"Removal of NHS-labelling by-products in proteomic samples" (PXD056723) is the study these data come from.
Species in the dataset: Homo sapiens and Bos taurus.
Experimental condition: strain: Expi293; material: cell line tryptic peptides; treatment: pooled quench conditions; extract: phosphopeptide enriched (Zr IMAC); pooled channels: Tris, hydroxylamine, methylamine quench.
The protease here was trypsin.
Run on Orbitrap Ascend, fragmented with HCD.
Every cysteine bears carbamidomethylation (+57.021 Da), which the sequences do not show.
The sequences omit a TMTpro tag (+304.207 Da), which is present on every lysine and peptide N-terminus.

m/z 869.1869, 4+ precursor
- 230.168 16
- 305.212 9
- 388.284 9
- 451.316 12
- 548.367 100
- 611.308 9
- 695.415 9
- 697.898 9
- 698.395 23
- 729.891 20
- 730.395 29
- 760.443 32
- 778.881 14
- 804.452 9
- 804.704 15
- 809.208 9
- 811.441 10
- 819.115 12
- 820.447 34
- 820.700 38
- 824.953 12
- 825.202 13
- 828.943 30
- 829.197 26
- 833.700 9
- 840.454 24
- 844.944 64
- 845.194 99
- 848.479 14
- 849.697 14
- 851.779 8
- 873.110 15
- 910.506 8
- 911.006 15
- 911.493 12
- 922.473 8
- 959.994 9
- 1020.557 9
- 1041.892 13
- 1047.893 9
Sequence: TM[Oxidation]IIS[Phospho]PERLDPFADGGKT[Phospho]PDPK
How sure: good
Next best: nothing close
Calculated monoisotopic mass: 3472.7536 Da | Precursor mass error: -10.1 ppm | Intensity explained: 35% | Bond coverage: 4 of 21 | Precursor neutral mass: 3472.718 Da | Order not shown by the fragments: T1-D10, P11-T18, P19-D20
Peak assignments: y2 (548.37); y4 (760.44); y10-NH3²⁺ (828.94); b10-H3PO4²⁺+i (730.40); b10-H3PO4²⁺ (729.89); y12-H3PO4²⁺+i (911.01); b5-H3PO4 (848.48); b10²⁺ (778.88); y1 (451.32); cleaved tag (305.21); y8-H3PO4²⁺ (695.42); y12-H3PO4²⁺ (910.51)